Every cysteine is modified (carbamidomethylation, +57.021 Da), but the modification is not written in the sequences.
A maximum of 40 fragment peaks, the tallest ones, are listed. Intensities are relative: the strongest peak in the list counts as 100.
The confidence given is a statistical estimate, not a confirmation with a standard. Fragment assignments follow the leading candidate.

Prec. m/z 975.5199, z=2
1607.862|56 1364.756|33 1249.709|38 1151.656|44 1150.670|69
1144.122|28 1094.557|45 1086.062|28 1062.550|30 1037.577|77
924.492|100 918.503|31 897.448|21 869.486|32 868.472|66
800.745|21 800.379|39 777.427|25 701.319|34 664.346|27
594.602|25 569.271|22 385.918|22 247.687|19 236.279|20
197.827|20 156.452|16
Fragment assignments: 664.346 y5+, 777.427 y6+ +I, 924.492 y7+ +F, 1037.577 y8+ +L, 1150.670 y9+ +L, 1364.756 y11+ +DV, 1607.862 y13+ +DQ, 868.472 y14++ +K, 701.319 b6+, 800.379 b7+ +V
Candidate peptides: {"DVKDQDVLLFIDNIFR": "firm"}
Monoisotopic mass: 1949.0258 Da
Precursor error: -0.3 ppm
Bond coverage: 9 of 15
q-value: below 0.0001
From protein: ATP synthase subunit beta (atpD1, A0A0D8FYN2)
Protein positions: 252-267
Protein's organism: Ferrimicrobium acidiphilum
Precursor neutral mass: 1949.025 Da
Order not shown by the fragments: D1-V2, D4-Q5, D12-R16

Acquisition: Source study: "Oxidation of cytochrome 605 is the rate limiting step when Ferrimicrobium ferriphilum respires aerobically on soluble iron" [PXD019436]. Material from Ferrimicrobium acidiphilum DSM 19497 was analysed. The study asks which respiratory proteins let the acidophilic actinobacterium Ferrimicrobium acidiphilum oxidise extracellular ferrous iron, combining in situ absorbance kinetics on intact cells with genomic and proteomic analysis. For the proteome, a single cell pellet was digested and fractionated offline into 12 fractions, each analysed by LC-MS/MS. Digestion was done with trypsin. Instrument used: Orbitrap Fusion. Fragmentation used: HCD.